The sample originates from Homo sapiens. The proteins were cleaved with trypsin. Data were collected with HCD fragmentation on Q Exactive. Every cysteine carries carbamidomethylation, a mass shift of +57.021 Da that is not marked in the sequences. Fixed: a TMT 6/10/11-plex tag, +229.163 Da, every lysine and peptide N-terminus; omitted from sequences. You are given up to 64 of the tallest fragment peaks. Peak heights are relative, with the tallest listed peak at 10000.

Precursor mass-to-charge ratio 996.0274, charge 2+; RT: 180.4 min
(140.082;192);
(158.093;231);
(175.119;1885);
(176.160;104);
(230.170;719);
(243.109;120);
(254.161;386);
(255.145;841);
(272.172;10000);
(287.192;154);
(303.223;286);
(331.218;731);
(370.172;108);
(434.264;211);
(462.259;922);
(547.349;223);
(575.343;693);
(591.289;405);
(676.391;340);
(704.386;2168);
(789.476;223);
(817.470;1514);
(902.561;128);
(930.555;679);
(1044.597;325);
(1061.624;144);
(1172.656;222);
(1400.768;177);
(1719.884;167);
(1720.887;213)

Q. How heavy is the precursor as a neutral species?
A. Applying (m/z − 1.00728) × 2 yields 1990.040 Da.

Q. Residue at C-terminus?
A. Residue: arginine (R).

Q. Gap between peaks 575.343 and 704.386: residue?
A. The interval measures 129.043 and matches glutamate (E), residue mass 129.043.

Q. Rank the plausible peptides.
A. TMLELINQLDGFDPR
Posterior probability: 99%
Close rivals: n/a

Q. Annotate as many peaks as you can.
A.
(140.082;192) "?";
(158.093;231) "y1-NH3";
(175.119;1885) "y1";
(176.160;104) "?";
(230.170;719) "intact tag";
(243.109;120) "internal NQ";
(254.161;386) "y2-H2O";
(255.145;841) "y2-NH3";
(272.172;10000) "y2";
(287.192;154) "?";
(303.223;286) "a1";
(331.218;731) "b1";
(370.172;108) "y3-NH3";
(434.264;211) "a2";
(462.259;922) "b2";
(547.349;223) "a3";
(575.343;693) "b3";
(591.289;405) "y5";
(676.391;340) "a4";
(704.386;2168) "b4";
(789.476;223) "a5";
(817.470;1514) "b5";
(902.561;128) "a6";
(930.555;679) "b6";
(1044.597;325) "b7";
(1061.624;144) "?";
(1172.656;222) "b8";
(1400.768;177) "b10";
(1719.884;167) "b13";
(1720.887;213) "b13 M+1"

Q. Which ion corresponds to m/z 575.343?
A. The ion b3 gives the peak at m/z 575.343; it corresponds to the first 3 residues (TML), charge 1+.

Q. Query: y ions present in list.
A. y1, y2 and y5.

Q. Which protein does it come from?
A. 26S proteasome regulatory subunit 7 (PSMC2, P35998), residues 298 to 312.

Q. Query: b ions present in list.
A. b1, b2, b3, b4, b5, b6, b7, b8, b10 and b13.